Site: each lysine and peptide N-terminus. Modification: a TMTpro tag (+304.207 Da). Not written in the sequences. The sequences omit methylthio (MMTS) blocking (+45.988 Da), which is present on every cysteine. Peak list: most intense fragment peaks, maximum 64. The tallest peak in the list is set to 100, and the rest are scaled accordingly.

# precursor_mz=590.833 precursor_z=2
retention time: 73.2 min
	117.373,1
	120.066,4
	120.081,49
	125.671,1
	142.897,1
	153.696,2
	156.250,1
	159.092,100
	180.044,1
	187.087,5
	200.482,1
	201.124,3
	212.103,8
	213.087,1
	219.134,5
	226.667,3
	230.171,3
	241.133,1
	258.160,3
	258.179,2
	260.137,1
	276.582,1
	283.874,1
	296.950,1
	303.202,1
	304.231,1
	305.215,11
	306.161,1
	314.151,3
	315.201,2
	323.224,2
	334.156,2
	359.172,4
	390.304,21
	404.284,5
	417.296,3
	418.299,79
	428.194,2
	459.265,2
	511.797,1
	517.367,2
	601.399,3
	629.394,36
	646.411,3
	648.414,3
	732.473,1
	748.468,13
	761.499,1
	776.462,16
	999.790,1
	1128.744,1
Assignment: IPNFWVT [95%]
PTMs: only the fixed ones | Elemental formula: C52[13C]7H86N10[15N]2O13 | Protein match: Protein SET (SET, Q01105) | Location: 91-97 | Precursor neutral mass: 1179.651 Da | Termini: one end was not made by the enzyme
Labelled peaks:
- 120.066: y1
- 219.134: y2
- 418.299: b1
- 629.394: b3
- 776.462: b4
- 201.124: y2-H2O
- 390.304: a1
- 601.399: a3
- 748.468: a4
- 212.103: internal PN
- 306.161: internal FW-CO
- 334.156: internal FW
- 359.172: internal PNF
- 120.081: Imm-F
- 159.092: Imm-W
- 305.215: cleaved tag

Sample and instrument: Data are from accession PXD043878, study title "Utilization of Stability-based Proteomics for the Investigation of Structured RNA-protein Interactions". The biological material was derived from Homo sapiens. Conditions of this sample: strain: LNCaP; material: nuclear lysate. Digestion protease: trypsin. Peptides were fragmented with HCD and the spectra were recorded on Orbitrap Exploris 480.